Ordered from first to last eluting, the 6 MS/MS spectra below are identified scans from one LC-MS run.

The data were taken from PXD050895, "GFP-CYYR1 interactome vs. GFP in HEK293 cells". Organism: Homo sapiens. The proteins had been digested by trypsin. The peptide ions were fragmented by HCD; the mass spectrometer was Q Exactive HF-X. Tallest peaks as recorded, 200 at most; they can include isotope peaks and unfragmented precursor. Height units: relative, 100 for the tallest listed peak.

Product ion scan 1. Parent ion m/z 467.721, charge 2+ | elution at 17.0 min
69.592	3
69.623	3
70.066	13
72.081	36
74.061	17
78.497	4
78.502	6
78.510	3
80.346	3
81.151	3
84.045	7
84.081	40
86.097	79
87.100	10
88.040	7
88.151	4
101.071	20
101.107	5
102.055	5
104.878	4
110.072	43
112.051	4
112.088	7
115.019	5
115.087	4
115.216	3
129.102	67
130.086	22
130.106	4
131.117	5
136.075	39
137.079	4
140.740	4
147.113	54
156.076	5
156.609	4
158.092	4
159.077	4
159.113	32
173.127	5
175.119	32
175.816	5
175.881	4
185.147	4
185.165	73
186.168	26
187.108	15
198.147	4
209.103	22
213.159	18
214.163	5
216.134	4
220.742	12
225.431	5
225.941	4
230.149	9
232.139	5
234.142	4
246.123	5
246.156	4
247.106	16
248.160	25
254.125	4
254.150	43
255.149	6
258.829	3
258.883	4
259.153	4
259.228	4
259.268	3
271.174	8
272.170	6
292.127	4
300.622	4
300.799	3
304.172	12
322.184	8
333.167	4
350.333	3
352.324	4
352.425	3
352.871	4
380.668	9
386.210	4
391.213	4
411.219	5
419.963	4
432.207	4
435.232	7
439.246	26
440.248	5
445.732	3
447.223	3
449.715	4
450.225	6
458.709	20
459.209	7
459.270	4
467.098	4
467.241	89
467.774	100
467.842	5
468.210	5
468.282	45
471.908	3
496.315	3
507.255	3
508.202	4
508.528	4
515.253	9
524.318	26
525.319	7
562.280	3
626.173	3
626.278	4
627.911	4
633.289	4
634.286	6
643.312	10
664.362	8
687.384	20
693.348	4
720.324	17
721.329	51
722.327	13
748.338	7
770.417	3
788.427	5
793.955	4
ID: QYQENPR, 0.90
Peaks accounted for: 136.075 immonium Y, 175.119 y1, 101.071 a1, 70.066 immonium P, 643.312 y5, 515.253 y4, 84.045 immonium E-18, 112.088 immonium R-17, 272.170 y2, 102.055 immonium E, 158.092 y1-17, 386.210 y3, 137.079 immonium Y 13C, 292.127 b2

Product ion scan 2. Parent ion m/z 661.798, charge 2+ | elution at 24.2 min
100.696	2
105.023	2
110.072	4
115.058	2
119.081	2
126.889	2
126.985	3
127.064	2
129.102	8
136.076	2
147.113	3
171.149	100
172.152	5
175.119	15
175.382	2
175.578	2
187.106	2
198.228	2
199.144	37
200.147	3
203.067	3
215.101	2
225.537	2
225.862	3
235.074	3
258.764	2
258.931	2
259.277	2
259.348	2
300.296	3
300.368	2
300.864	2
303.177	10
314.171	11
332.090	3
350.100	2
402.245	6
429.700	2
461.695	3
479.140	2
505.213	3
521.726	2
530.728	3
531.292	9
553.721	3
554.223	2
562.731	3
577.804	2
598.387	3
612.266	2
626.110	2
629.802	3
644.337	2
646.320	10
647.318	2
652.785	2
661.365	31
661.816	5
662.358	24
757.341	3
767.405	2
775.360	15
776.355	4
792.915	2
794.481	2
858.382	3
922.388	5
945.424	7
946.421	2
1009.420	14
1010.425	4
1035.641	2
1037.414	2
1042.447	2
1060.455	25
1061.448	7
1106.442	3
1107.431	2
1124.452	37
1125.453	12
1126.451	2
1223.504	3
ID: VVDSM(ox)EDEVQR, 0.99
Peaks accounted for: 171.149 a2, 1124.452 y9, 199.144 b2, 1060.455 y9-64, 175.119 y1, 775.360 y6, 1009.420 y8, 1125.453 y9 13C, 314.171 b3, 303.177 y2, 646.320 y5, 531.292 y4, 945.424 y8-64, 402.245 y3, 922.388 y7, 172.152 a2 13C, 1010.425 y8 13C, 629.802 precursor-64^2+, 1106.442 y9-18, 530.728 y9-64^2+, 235.074 internal SM(ox), 505.213 y8^2+, 757.341 y6-18, 461.695 y7^2+, 553.721 y9-18^2+, 200.147 b2 13C, 1223.504 y10, 203.067 internal DS, 332.090 internal DSM(ox)-18, 562.731 y9^2+, 215.101 internal VD, 187.106 internal VD-28, 612.266 y10^2+, 479.140 internal DSM(ox)E, 350.100 internal DSM(ox), 1126.451 y9 13C2, 946.421 y8-64 13C, 429.700 y7-64^2+, 652.785 precursor-18^2+, 554.223 y9-18^2+ 13C, 647.318 y5 13C, 1107.431 y9-17

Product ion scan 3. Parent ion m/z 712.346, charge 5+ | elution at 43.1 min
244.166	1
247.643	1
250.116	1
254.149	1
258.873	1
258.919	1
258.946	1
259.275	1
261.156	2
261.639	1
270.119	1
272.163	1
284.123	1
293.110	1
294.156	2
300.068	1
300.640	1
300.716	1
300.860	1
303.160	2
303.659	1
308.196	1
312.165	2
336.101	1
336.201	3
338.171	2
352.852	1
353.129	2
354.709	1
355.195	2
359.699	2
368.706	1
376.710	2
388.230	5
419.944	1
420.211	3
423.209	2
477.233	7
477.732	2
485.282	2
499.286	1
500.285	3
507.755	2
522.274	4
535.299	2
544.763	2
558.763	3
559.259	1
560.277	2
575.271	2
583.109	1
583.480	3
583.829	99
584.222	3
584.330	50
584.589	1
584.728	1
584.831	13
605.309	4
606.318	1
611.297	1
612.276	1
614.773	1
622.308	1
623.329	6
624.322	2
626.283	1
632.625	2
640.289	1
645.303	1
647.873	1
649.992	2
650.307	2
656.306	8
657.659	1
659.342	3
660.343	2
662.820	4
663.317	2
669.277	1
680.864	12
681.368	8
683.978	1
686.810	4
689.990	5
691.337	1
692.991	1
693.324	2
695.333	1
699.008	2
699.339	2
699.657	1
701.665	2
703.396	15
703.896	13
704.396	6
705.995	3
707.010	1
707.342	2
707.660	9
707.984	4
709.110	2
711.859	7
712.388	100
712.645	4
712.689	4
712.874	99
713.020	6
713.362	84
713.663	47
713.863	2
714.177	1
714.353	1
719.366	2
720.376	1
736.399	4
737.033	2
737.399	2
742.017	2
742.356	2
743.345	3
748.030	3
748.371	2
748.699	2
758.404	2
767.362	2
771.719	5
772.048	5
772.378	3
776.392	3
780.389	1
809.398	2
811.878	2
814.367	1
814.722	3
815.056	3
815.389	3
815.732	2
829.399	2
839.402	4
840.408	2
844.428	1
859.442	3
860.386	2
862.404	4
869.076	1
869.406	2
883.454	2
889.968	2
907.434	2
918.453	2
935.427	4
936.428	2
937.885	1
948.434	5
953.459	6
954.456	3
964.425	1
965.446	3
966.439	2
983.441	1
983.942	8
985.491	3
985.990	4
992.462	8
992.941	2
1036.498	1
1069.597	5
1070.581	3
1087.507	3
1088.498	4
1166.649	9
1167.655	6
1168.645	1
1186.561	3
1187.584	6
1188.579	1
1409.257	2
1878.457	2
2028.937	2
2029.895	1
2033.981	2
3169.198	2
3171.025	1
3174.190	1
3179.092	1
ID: RHEVTICNYEASANPADHRVHQVTPQTHFIS, 0.90
Peaks accounted for: 477.233 b8^2+, 953.459 b8, 623.329 b5, 772.048 y21^3+ 13C, 771.719 y21^3+, 522.274 b4, 839.402 b7, 736.399 b6, 985.990 y17^2+ 13C, 605.309 b5-18, 558.763 b9^2+, 985.491 y17^2+, 1186.561 precursor^3+, 954.456 b8 13C, 814.722 y22^3+, 420.211 b7^2+, 748.030 y20^3+, 772.378 y21^3+ 13C2, 815.056 y22^3+ 13C, 815.389 y22^3+ 13C2, 829.399 y7, 312.165 b5^2+, 693.324 b12-18^2+, 869.406 y23^3+ 13C, 477.732 b8^2+ 13C, 303.160 b5-18^2+, 840.408 b7 13C, 737.399 b6 13C, 423.209 b3, 719.366 b6-17, 359.699 b6-18^2+, 869.076 y23^3+, 303.659 b5-18^2+ 13C, 261.639 b4^2+, 614.773 b10-17^2+, 714.353 y6-18, 368.706 b6^2+
Looks chimeric with: EKPPITVVGDVGGR, charge 2, m/z 712.40; its peaks: 355.195 b3, 388.230 y4, 560.277 y6, 659.342 y7, 1069.597 y11, 1166.649 y12

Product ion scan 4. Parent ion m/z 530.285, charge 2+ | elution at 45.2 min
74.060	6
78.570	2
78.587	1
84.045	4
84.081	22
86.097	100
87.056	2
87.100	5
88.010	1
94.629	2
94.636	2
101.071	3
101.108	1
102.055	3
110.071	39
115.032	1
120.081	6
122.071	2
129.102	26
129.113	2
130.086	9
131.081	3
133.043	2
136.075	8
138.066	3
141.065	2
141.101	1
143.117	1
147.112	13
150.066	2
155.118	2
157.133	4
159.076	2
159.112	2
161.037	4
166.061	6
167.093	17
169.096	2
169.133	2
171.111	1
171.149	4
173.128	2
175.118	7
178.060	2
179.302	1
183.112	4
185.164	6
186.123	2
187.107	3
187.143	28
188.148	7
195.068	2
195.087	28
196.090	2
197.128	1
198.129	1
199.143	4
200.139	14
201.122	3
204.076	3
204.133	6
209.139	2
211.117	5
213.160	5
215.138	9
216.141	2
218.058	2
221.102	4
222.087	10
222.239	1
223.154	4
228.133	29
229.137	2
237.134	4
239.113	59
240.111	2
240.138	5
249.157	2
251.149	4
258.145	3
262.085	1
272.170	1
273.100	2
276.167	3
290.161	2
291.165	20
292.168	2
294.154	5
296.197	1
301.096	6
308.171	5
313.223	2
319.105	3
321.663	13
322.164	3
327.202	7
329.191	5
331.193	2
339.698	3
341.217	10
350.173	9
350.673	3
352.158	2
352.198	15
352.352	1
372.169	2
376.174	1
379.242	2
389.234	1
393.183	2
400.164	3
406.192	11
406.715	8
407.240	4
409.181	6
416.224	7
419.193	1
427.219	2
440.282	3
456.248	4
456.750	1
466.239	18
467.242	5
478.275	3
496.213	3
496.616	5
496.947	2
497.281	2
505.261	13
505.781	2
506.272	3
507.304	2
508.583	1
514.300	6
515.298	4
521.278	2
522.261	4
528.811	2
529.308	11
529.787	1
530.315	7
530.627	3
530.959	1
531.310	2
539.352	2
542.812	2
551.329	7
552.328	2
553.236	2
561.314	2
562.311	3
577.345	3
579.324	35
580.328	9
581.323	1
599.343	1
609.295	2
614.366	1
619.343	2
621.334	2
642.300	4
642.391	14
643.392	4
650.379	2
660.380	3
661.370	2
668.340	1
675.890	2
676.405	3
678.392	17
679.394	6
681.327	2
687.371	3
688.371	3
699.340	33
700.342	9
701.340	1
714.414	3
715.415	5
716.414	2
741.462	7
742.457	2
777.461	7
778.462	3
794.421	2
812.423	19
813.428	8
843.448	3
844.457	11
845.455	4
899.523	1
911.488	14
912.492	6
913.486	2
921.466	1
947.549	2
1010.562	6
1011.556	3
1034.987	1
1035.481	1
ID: GCGTVLLSGPR, 0.99
Peaks accounted for: 86.097 immonium L/I, 642.391 y6, 175.118 y1, 416.224 y4, 741.462 y7, 74.060 immonium T, 301.096 b4-18, 87.100 immonium L/I 13C, 329.191 y3, 643.392 y6 13C, 161.037 b2, 400.164 b5-18, 319.105 b4, 133.043 a2, 218.058 b3, 129.113 immonium R, 521.278 precursor-18^2+, 272.170 y2, 899.523 y9

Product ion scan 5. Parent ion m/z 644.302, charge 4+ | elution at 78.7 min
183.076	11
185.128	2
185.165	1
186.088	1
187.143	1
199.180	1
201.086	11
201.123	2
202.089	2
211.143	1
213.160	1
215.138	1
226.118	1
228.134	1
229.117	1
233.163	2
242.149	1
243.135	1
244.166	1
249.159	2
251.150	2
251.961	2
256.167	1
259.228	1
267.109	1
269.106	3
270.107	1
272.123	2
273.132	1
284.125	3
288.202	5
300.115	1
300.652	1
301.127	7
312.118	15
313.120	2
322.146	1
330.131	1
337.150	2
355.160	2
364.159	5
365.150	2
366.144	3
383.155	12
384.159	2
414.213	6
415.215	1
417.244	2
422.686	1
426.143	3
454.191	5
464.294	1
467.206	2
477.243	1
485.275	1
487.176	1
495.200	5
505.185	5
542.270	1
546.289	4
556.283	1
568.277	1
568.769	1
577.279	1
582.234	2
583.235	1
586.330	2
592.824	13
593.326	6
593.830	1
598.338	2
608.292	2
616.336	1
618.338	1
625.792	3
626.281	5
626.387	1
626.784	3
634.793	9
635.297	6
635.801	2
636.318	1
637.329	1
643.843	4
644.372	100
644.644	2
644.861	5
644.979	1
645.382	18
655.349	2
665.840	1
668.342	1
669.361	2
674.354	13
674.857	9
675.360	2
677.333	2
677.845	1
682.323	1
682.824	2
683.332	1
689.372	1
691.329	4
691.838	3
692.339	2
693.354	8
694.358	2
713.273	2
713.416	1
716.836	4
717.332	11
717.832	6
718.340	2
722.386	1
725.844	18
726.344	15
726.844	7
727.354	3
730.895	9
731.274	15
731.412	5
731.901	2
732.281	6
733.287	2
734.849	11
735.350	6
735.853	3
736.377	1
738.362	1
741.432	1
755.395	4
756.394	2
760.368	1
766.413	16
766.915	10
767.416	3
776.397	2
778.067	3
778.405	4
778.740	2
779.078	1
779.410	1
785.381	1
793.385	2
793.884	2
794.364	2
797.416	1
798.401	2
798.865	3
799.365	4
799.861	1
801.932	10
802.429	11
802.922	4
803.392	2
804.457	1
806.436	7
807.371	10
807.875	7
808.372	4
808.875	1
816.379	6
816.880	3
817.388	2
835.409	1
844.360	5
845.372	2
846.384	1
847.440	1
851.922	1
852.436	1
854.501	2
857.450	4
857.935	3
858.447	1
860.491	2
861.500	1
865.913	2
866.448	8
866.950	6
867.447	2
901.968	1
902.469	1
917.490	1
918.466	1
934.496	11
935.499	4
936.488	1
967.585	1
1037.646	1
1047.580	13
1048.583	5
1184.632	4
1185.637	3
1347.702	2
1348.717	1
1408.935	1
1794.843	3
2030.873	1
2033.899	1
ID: QGLYRHPWDDISYVLPEHMSM, 0.90
Peaks accounted for: 725.844 b12-18^2+, 726.344 b12-18^2+ 13C, 731.274 y6, 734.849 b12^2+, 807.371 b13-18^2+, 634.793 b10^2+, 726.844 b12-18^2+ 13C2, 807.875 b13-18^2+ 13C, 735.350 b12^2+ 13C, 635.297 b10^2+ 13C, 732.281 y6 13C, 816.379 b13^2+, 505.185 y4, 844.360 y7, 626.281 b10-17^2+, 364.159 internal PEH, 495.200 internal PEHM, 808.372 b13-18^2+ 13C2, 691.329 b11^2+, 755.395 b6, 816.880 b13^2+ 13C, 366.144 y6^2+, 625.792 b10-18^2+, 735.853 b12^2+ 13C2, 626.784 b10-17^2+ 13C, 865.913 b14^2+, 733.287 y6 13C2, 817.388 b13^2+ 13C2, 582.234 internal PEHMS, 635.801 b10^2+ 13C2, 756.394 b6 13C, 682.824 b11-17^2+, 713.273 y6-18, 808.875 b13-18^2+ 13C3, 738.362 b6-17, 683.332 b11-17^2+ 13C, 577.279 b9^2+, 422.686 y7^2+, 568.277 b9-18^2+, 568.769 b9-17^2+, 487.176 y4-18, 835.409 b7-17, 682.323 b11-18^2+, 618.338 b5, 186.088 b2, 583.235 internal PEHMS 13C, 852.436 b7, 477.243 internal LPEH
Looks chimeric with: EAEAAIYHLQLFEELR, charge 3, m/z 644.67; its peaks: 201.086 b2, 288.202 y2, 417.244 y3, 693.354 y5, 806.436 y6, 934.496 y7, 1047.580 y8, 1184.632 y9, 1347.702 y10

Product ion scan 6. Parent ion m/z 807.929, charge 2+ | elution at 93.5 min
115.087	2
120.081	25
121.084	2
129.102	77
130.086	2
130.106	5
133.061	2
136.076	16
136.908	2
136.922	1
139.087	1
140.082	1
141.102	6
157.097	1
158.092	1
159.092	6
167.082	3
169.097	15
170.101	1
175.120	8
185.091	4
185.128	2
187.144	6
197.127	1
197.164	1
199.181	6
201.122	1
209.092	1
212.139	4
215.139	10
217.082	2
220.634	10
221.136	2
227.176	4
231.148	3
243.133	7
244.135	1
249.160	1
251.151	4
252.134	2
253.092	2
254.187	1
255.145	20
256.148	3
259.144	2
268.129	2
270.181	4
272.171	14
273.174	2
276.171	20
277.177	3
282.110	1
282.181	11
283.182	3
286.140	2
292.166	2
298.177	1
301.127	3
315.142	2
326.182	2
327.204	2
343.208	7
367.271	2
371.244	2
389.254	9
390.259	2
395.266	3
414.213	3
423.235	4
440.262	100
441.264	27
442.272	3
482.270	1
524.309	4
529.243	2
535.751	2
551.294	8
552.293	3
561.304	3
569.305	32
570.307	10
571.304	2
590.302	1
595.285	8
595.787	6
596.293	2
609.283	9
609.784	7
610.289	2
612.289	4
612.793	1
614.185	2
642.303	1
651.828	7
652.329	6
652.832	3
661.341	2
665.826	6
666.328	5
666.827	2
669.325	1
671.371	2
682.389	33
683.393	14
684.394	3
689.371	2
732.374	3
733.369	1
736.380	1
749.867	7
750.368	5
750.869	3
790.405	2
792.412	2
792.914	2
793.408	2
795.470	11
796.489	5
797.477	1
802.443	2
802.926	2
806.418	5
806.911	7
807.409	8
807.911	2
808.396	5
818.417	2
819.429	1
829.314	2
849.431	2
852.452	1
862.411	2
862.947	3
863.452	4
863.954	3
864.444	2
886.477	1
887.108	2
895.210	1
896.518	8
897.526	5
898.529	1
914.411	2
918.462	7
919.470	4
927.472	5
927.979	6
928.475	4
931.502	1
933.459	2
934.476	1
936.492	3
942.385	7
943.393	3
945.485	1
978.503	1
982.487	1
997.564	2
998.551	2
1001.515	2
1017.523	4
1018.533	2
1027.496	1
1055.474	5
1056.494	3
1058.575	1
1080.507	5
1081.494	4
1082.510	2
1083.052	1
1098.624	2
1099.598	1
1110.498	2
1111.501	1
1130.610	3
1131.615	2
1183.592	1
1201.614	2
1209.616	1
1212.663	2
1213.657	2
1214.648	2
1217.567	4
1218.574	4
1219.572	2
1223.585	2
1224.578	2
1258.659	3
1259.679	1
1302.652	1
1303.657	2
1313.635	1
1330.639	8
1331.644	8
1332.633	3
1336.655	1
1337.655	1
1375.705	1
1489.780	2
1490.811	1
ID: VAWGALVWAATWQR, 0.90
Peaks accounted for: 175.120 y1, 918.462 y7, 159.092 immonium W, 1017.523 y8, 919.470 y7 13C, 414.213 b4, 732.374 y6, 1130.610 y9, 1258.659 y11, 936.492 b9-18, 1018.533 y8 13C, 661.341 y5, 1131.615 y9 13C, 158.092 y1-17, 590.302 y4
Looks chimeric with: FKIGDQEFDHLPALLEFYKIHYLDTTTLIEPAPR, charge 5, m/z 807.02; its peaks: 272.171 y2, 276.171 b2, 343.208 y3, 389.254 b3, 440.262 y4, 561.304 b5, 569.305 y5, 682.389 y6, 795.470 y7, 896.518 y8, 997.564 y9, 1330.639 b11, 1489.780 y13